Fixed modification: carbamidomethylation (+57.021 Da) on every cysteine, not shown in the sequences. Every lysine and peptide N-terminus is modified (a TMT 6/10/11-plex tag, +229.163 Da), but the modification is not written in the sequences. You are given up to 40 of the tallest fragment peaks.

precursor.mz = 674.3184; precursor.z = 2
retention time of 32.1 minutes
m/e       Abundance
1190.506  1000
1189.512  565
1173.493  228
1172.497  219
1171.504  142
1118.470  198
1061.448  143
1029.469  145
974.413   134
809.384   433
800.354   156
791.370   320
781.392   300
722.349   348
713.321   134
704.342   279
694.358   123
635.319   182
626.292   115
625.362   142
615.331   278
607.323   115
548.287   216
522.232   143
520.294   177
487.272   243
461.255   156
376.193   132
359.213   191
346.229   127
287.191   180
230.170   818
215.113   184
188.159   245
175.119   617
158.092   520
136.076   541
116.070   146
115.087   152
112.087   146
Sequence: GSSSSSSYGSGR
Assignment confidence: almost certain
Lower-ranked matches: none
Modified residues: only the fixed ones | Theoretical neutral mass: 1346.6265 Da | Mass error: -3.2 ppm | Share of listed intensity explained: 65% | Bonds covered: 10 of 11 | Residues whose order the peaks leave open: S10-G11
Fragment assignments:
* 175.119 = y1
* 376.193 = y4
* 626.292 = y6
* 713.321 = y7
* 800.354 = y8
* 974.413 = y10
* 1061.448 = y11
* 287.191 = b1
* 461.255 = b3
* 548.287 = b4
* 635.319 = b5
* 722.349 = b6
* 809.384 = b7
* 1029.469 = b9
* 158.092 = y1-NH3
* 215.113 = y2-NH3
* 522.232 = y5-NH3
* 704.342 = b6-H2O
* 791.370 = b7-H2O
* 346.229 = a2
* 520.294 = a4
* 607.323 = a5
* 694.358 = a6
* 781.392 = a7
* 112.087 = immonium R-NH3
* 136.076 = immonium Y
* 230.170 = tag ion

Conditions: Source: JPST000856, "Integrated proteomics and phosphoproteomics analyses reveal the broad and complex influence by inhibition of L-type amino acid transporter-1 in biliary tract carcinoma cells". Source organism: Homo sapiens. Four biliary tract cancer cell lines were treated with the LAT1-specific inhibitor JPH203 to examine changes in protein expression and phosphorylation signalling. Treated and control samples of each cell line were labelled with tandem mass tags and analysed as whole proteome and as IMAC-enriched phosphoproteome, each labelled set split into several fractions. Experimental condition: strain: KKU-213; material: biliary tract cancer cells; extract: whole proteome. The digest was prepared with trypsin. The instrument in this experiment was Q Exactive.